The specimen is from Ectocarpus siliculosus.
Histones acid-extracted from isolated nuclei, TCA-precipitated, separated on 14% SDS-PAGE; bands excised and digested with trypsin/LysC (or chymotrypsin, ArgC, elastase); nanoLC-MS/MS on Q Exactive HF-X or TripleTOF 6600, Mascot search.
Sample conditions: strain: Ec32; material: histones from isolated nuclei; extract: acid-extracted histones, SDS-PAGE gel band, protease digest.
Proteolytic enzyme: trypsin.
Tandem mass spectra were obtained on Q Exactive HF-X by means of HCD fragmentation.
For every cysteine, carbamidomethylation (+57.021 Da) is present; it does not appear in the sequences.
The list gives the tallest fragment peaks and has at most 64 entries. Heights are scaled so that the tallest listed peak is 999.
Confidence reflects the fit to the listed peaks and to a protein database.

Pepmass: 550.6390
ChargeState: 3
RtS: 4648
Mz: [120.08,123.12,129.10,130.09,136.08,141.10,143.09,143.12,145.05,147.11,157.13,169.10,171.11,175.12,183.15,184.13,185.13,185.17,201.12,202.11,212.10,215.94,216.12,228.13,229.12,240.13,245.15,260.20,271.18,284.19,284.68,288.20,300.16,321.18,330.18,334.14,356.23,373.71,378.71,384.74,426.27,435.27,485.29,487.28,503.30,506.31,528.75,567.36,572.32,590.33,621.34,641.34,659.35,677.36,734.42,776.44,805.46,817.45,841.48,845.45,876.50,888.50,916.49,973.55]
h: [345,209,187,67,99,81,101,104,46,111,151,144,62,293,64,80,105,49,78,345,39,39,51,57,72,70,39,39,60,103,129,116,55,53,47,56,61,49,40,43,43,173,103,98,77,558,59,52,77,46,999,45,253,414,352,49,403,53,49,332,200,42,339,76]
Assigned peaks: y1 at 175.12, y2 at 288.20, y3 at 435.27, y4 at 506.31, y5 at 621.34, y6 at 734.42, y7 at 805.46, y8 at 876.50, y9 at 973.55, y9^2 at 487.28, b4 at 356.23, b5 at 503.30, b6 at 590.33, b7 at 677.36, b9 at 845.45, b10 at 916.49, y2-17 at 271.18, b2-17 at 169.10, b5-18 at 485.29, b6-18 at 572.32, b7-18 at 659.35, b7-18^2 at 330.18, b8-18^2 at 378.71, a10 at 888.50, internal-GL-28 at 143.12, internal-AL-28 at 157.13, internal-GL at 171.11, internal-AL at 185.13, internal-LD-28 at 201.12, internal-GGL at 228.13, internal-LD at 229.12, internal-PAA at 240.13, internal-ALD at 300.16, internal-DAF at 334.14, immonium F at 120.08
Top candidate: KGGLFSSPAALDAFLR (very high, 99%)
Mods: none | Molecular formula: C76H120N20O21 | Calculated mass: 1648.8937 Da | Precursor mass error: +0.9 ppm | Bond coverage: 12 of 15 | Precursor neutral mass: 1648.895 Da